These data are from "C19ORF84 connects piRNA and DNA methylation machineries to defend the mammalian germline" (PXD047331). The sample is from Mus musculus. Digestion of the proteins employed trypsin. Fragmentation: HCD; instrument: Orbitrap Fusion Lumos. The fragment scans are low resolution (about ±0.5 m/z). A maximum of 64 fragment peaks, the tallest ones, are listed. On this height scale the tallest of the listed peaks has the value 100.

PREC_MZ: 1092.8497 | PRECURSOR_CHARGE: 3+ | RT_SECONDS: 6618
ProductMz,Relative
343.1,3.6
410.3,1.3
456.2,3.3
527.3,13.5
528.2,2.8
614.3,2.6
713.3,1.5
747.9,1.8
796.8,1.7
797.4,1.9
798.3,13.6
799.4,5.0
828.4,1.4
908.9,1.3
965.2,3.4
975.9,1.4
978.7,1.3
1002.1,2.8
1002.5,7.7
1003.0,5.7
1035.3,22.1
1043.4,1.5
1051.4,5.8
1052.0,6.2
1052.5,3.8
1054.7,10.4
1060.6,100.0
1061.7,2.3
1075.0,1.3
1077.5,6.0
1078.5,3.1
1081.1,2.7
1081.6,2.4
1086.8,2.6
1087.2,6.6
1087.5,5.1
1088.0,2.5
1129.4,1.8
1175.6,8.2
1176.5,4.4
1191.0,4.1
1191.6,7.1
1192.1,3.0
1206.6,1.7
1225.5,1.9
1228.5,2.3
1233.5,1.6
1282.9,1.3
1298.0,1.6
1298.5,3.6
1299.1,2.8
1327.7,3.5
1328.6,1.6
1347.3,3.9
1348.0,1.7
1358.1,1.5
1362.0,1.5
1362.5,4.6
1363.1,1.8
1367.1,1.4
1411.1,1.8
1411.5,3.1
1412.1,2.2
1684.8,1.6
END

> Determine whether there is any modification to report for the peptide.
Yes, the following: carbamidomethylation on C17 and phosphorylation on S22.

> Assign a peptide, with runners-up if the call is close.
SSPALKEDSVDVVLEDC(+57.02)KEPLS(+79.97)PSSPPTGR
Confidence: very high

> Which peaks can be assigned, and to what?
b(4) = 343.1, b(5) = 456.2, y(5) = 527.3, y(5) isotope = 528.2, y(6) = 614.3, y(8) = 798.3, y(8) isotope = 799.4, b(8) = 828.4, y(9) = 965.2, y(28)+++ or b(29)+++ = 1035.3, b(19)++ = 1052.0, parent-H3PO4+++ = 1060.6, y(11)-H3PO4 = 1077.5, y(11) = 1175.6, y(11) isotope = 1176.5, b(22)-H3PO4++ = 1191.6, y(12)-H3PO4 = 1206.6, b(12) = 1228.5, y(24)-H3PO4++ = 1298.5, b(13) = 1327.7, b(13) isotope = 1328.6, y(24)++ = 1347.3, b(16) = 1684.8